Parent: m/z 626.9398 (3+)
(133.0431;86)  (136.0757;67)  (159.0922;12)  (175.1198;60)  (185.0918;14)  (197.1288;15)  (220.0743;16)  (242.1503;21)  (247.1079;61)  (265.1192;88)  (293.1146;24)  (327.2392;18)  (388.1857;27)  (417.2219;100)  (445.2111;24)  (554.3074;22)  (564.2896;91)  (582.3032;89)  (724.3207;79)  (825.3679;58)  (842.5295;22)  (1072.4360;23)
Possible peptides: {"EYLGAIC(+57.02)SC(+57.02)TC(+57.02)FGGQR": 0.90}
Precursor mass error: +6.2 ppm | Explained intensity: 73% | Bonds covered: 7 of 15 | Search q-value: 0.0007 | Protein: Fibronectin (Fn1, P11276) | Protein positions: 2401-2416
Interpreted peaks:
ion	m/z
y4	417.2219
y5	564.2896
a2	265.1192
immonium C(cam)	133.0431
y6	724.3207
immonium Y	136.0757
y1	175.1198
y7	825.3679
b3-H2O	388.1857
b2	293.1146
b4-H2O	445.2111
y9	1072.4360
LGA internal	242.1503

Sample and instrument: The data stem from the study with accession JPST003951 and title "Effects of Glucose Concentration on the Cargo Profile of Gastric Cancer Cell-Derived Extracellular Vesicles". The biological material was derived from Mus musculus. The sample: strain: GAN-KP gastric cancer cells; material: extracellular vesicles from conditioned medium. Proteins were digested with trypsin. For these measurements the instrument was Q Exactive.